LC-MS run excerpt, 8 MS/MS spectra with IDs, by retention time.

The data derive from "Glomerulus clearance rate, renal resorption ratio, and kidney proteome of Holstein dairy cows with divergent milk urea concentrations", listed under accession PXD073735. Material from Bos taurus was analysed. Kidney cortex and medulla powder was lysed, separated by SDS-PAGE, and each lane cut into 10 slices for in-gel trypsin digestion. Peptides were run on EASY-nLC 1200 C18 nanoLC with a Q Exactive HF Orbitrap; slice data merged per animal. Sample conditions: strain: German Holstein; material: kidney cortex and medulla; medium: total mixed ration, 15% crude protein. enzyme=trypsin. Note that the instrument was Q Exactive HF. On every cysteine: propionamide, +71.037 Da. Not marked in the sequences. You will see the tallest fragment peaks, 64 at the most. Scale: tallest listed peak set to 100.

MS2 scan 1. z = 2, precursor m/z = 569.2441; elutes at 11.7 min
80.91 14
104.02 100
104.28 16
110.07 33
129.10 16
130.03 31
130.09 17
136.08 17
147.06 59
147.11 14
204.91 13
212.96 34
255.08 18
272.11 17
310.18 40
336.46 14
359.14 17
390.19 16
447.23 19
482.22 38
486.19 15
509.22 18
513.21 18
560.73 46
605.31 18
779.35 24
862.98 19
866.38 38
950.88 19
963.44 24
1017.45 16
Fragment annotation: 147.11 [y1 +K]; 310.18 [y2 +Y]; 605.31 [y5 +GTH]; 779.35 [y6 +C]; 390.19 [y6 2+]; 866.38 [y7 +S]; 963.44 [y8 +P]; 482.22 [y8 2+]; 272.11 [b2 +CP]; 359.14 [b3 +S]; 129.10 [y1-H2O]; 130.09 [y1-NH3]; 147.06 [a1]; 560.73 [p-NH3 2+]; 110.07 [immonium H]; 136.08 [immonium Y]
Leading candidate: CPSCGTHYK
ID confidence: 99%

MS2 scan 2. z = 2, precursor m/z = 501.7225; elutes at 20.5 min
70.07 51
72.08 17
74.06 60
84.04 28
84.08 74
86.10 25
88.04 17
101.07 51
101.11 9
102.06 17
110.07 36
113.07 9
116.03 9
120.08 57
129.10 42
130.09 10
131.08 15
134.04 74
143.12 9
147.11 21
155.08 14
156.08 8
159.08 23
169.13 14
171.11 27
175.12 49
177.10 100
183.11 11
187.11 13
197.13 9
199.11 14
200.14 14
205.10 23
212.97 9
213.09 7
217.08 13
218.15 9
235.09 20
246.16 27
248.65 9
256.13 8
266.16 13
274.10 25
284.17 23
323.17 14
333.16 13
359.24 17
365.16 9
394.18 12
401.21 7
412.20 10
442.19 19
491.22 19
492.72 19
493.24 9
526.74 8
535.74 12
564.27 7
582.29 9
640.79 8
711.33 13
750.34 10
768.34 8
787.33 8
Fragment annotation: 134.04 [y1 +D]; 235.09 [y2 +T]; 199.11 [b2 +TP]; 256.13 [b3 +G]; 582.29 [b7]; 711.33 [b8 +E]; 768.34 [b9 +G]; 116.03 [y1-H2O]; 217.08 [y2-H2O]; 274.10 [y3-H2O]; 493.24 [b6-H2O]; 564.27 [b7-H2O]; 750.34 [b9-H2O]; 74.06 [a1]; 171.11 [a2]; 492.72 [p-H2O 2+]; 323.17 [int PGPA]; 70.07 [immonium P]; 84.04 [immonium E-H2O]; 88.04 [immonium D]; 102.06 [immonium E]
Leading candidate: TPGPASAEGTD
ID confidence: 99%

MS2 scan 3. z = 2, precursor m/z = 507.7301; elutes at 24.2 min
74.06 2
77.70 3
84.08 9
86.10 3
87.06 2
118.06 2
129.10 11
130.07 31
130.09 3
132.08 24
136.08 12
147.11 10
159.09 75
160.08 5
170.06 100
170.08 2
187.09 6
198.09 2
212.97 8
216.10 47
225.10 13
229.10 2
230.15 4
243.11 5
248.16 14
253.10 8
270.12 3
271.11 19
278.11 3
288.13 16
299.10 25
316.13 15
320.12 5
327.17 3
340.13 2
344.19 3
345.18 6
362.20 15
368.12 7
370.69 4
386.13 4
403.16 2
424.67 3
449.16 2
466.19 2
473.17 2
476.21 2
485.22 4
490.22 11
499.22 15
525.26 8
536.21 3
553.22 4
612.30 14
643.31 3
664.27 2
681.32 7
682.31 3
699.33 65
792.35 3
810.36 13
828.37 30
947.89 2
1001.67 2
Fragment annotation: 147.11 [y1 +K]; 248.16 [y2 +T]; 362.20 [y3 +N]; 525.26 [y4 +Y]; 612.30 [y5 +S]; 699.33 [y6 +S]; 828.37 [y7 +E]; 316.13 [b2 +WE]; 403.16 [b3 +S]; 129.10 [y1-H2O]; 130.09 [y1-NH3]; 230.15 [y2-H2O]; 344.19 [y3-H2O]; 345.18 [y3-NH3]; 681.32 [y6-H2O]; 682.31 [y6-NH3]; 810.36 [y7-H2O]; 288.13 [a2]; 499.22 [p-NH3 2+]; 278.11 [int YN]; 466.19 [int SYNT]; 74.06 [immonium T]; 84.08 [immonium K-NH3]; 87.06 [immonium N]; 136.08 [immonium Y]; 159.09 [immonium W]
Leading candidate: WESSYNTK
ID confidence: 99%

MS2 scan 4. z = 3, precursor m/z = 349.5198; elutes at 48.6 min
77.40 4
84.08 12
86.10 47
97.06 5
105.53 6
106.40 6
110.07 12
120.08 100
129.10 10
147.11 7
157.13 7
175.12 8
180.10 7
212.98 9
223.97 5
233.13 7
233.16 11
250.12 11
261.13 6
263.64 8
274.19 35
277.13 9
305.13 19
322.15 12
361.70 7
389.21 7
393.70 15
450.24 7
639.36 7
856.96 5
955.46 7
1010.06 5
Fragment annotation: 175.12 [y1 +R]; 274.19 [y2 +V]; 389.21 [y3 +D]; 263.64 [y4 2+ +H]; 639.36 [y5 +L]; 393.70 [y6 2+ +M[Oxidation]]; 450.24 [y7 2+ +I]; 361.70 [y6-CH4SO 2+]; 233.16 [a2]; 86.10 [immonium L/I]; 110.07 [immonium H]; 120.08 [immonium F]
Leading candidate: FIM[Oxidation]LHDVR
ID confidence: 99%

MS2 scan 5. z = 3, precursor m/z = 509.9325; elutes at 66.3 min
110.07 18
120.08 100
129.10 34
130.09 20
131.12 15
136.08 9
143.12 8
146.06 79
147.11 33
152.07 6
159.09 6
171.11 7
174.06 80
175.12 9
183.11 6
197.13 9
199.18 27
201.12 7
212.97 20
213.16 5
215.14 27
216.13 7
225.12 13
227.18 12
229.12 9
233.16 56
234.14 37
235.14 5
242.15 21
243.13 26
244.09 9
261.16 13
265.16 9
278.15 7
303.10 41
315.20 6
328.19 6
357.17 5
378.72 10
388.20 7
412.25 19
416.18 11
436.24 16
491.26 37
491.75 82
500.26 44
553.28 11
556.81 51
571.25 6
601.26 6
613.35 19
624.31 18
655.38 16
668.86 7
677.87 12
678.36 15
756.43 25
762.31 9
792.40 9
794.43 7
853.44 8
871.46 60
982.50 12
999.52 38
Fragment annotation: 147.11 [y1 +K]; 315.20 [y3 +PA]; 412.25 [y4 +P]; 655.38 [y6 +SR]; 756.43 [y7 +T]; 378.72 [y7 2+]; 871.46 [y8 +D]; 436.24 [y8 2+]; 999.52 [y9 +Q]; 500.26 [y9 2+]; 556.81 [y10 2+ +I]; 613.35 [y11 2+ +L]; 677.87 [y12 2+ +E]; 174.06 [b1 +[Acetyl]-M]; 303.10 [b2 +E]; 416.18 [b3 +L]; 129.10 [y1-H2O]; 130.09 [y1-NH3]; 201.12 [y2-NH3]; 982.50 [y9-NH3]; 491.26 [y9-H2O 2+]; 491.75 [y9-NH3 2+]; 668.86 [y12-H2O 2+]; 146.06 [a1]; 199.18 [int LI-CO]; 215.14 [int EL-CO]; 225.12 [int EL-H2O]; 227.18 [int LI]; 242.15 [int IQ]; 243.13 [int EL]; 244.09 [int QD]; 357.17 [int IQD]
Leading candidate: [Acetyl]-MELIQDTSRPPAK
ID confidence: 99%

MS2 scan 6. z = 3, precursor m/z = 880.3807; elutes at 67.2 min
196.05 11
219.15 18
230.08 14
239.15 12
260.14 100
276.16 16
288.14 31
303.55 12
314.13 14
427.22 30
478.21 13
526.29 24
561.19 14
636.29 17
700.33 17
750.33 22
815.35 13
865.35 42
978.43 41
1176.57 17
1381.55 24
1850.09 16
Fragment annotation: 276.16 [y2 +EK]; 478.21 [y4 +SD]; 636.29 [y6 +SA]; 750.33 [y7 +N]; 865.35 [y8 +D]; 978.43 [y9 +L]; 1381.55 [y12 +DNC]; 288.14 [b2 +CI]; 260.14 [a2]; 230.08 [int DN]; 314.13 [int PSE]; 427.22 [int IPSE]; 526.29 [int PSELV]
Leading candidate: CIPSELVCDGVDNCLDNSASDEK
ID confidence: 90%

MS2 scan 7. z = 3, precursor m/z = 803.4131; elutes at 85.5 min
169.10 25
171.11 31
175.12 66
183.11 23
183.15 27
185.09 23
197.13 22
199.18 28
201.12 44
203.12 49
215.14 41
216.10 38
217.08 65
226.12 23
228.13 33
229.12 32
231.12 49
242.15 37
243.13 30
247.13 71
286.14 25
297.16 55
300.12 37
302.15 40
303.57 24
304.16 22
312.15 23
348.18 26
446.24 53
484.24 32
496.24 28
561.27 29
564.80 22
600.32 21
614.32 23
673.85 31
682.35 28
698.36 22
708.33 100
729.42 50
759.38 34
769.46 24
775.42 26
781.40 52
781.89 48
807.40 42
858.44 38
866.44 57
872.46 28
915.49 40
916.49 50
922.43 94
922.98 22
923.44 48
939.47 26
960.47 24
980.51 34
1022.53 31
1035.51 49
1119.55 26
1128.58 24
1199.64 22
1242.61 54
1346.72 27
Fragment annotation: 247.13 [y2 +DL]; 348.18 [y3 +T]; 1128.58 [b10]; 564.80 [b10 2+]; 1199.64 [b11 +A]; 600.32 [b11 2+]; 1346.72 [b12 +F]; 673.85 [b12 2+]; 781.40 [b14 2+ +TN]; 866.44 [b16 2+ +LG]; 922.98 [b17 2+ +L]; 980.51 [b18 2+ +D]; 229.12 [y2-H2O]; 484.24 [b5-NH3]; 1022.53 [b19-NH3 2+]; 286.14 [int GLD]
Leading candidate: KVGSEQKEELAFTNLGLDTTDL
ID confidence: 90%

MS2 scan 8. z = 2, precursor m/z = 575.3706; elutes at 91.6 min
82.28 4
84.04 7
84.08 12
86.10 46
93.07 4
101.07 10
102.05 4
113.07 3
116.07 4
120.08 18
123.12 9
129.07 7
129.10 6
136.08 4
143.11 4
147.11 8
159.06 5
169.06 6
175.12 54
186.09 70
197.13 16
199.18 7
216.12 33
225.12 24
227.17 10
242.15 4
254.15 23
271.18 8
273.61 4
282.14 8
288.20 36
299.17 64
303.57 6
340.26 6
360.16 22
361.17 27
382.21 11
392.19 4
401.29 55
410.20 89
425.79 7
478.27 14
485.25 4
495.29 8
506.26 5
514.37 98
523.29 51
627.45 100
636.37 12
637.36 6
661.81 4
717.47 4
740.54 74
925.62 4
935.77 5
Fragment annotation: 175.12 [y1 +R]; 288.20 [y2 +L]; 401.29 [y3 +L]; 514.37 [y4 +L]; 627.45 [y5 +L]; 740.54 [y6 +L]; 925.62 [y8 +GQ]; 225.12 [b2 +[Gln->pyro-Glu]-QL]; 282.14 [b3 +G]; 410.20 [b4 +Q]; 523.29 [b5 +L]; 636.37 [b6 +L]; 271.18 [y2-NH3]; 506.26 [b5-NH3]; 84.04 [a1]; 197.13 [a2]; 254.15 [a3]; 382.21 [a4]; 495.29 [a5]; 186.09 [int GQ]; 199.18 [int LL-CO]; 227.17 [int LL]; 299.17 [int LGQ]; 340.26 [int LLL]; 86.10 [immonium L/I]; 101.07 [immonium Q]
Leading candidate: [Gln->pyro-Glu]-QLGQLLLLLR
ID confidence: 99%